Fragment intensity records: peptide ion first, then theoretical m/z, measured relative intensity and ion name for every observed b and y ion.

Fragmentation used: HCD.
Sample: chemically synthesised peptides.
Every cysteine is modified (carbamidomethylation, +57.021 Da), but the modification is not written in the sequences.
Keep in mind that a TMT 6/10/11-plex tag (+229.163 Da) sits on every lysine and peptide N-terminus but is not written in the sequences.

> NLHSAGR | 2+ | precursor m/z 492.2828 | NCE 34
175.119 100 [y(1)]
232.140 12 [y(2)]
303.178 16 [y(3)]
341.198 79 [b(4)^2]
344.213 83 [b(1)]
376.716 38 [b(5)^2]
390.210 43 [y(4)]
405.227 49 [b(6)^2]
457.297 76 [b(2)]
527.268 60 [y(5)]
594.356 56 [b(3)]
640.353 37 [y(6)]
681.388 25 [b(4)]
752.425 17 [b(5)]
809.447 45 [b(6)]

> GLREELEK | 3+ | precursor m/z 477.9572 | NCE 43
253.163 10 [y(2)^2]
278.692 37 [b(3)^2]
287.192 35 [b(1)]
343.213 15 [b(4)^2]
376.276 100 [y(1)]
400.276 49 [b(2)]
407.735 49 [b(5)^2]
464.277 10 [b(6)^2]
505.318 90 [y(2)]
516.798 3 [y(6)^2]
528.798 20 [b(7)^2]
556.377 2 [b(3)]
573.340 4 [y(7)^2]
618.402 37 [y(3)]
685.419 2 [b(4)]
747.445 13 [y(4)]
814.462 4 [b(5)]
876.488 9 [y(5)]
927.546 2 [b(6)]
1056.589 3 [b(7)]

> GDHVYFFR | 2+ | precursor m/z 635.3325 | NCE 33
175.119 71 [y(1)]
287.192 6 [b(1)]
319.677 30 [b(4)^2]
322.187 8 [y(2)]
401.208 48 [b(5)^2]
402.219 100 [b(2)]
469.256 7 [y(3)]
474.742 22 [b(6)^2]
539.278 44 [b(3)]
548.277 4 [b(7)^2]
632.319 15 [y(4)]
638.346 43 [b(4)]
731.388 8 [y(5)]
801.409 28 [b(5)]
868.446 74 [y(6)]
948.478 16 [b(6)]
983.473 5 [y(7)]
1095.546 17 [b(7)]

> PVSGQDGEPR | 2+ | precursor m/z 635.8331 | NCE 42
175.119 25 [y(1)]
272.172 100 [y(2)]
426.291 15 [b(2)]
458.236 45 [y(4)]
513.323 8 [b(3)]
570.345 5 [b(4)]
698.403 6 [b(5)]
758.343 4 [y(7)]
813.430 18 [b(6)]
845.375 8 [y(8)]
870.452 11 [b(7)]
944.443 3 [y(9)]
999.494 17 [b(8)]
1096.547 4 [b(9)]

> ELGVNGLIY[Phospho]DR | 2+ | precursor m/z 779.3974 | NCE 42
175.119 100 [y(1)]
290.146 11 [y(2)]
359.213 83 [b(1)]
472.297 23 [b(2)]
529.318 42 [b(3)]
533.176 11 [y(3)]
628.387 21 [b(4)]
646.260 6 [y(4)]
742.430 11 [b(5)]
759.344 3 [y(5)]
799.451 30 [b(6)]
816.365 13 [y(6)]
912.535 14 [b(7)]
930.408 5 [y(7)]
1025.619 3 [b(8)]
1029.476 2 [y(8)]
1086.498 6 [y(9)]
1199.582 4 [y(10)]
1268.649 1 [b(9)]
1383.676 4 [b(10)]

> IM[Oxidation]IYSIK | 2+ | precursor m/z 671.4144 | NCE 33
343.254 100 [b(1)]
376.276 74 [y(1)]
489.360 28 [y(2)]
490.290 27 [b(2)]
576.392 54 [y(3)]
603.374 22 [b(3)]
739.455 63 [y(4)]
766.437 13 [b(4)]
852.539 25 [y(5)]
966.553 8 [b(6)]
999.575 20 [y(6)]

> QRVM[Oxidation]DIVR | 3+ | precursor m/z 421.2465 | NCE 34
175.119 100 [y(1)]
194.139 1 [y(3)^2]
257.669 31 [b(2)^2]
274.187 21 [y(2)]
307.203 3 [b(3)^2]
325.171 3 [y(5)^2]
358.229 22 [b(1)]
374.705 4 [y(6)^2]
380.720 3 [b(4)^2]
387.271 77 [y(3)]
438.234 71 [b(5)^2]
452.755 4 [y(7)^2]
494.776 36 [b(6)^2]
502.298 55 [y(4)]
544.310 19 [b(7)^2]
649.334 10 [y(5)]
748.402 3 [y(6)]

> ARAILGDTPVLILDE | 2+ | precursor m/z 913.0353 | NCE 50
148.060 8 [y(1)]
263.087 12 [y(2)]
301.207 9 [b(1)]
457.308 13 [b(2)]
463.785 100 [b(7)^2]
514.309 11 [b(8)^2]
528.346 5 [b(3)]
562.835 13 [b(9)^2]
612.369 2 [b(10)^2]
641.430 4 [b(4)]
754.514 2 [b(5)]
811.535 6 [b(6)]
926.562 47 [b(7)]
1027.610 5 [b(8)]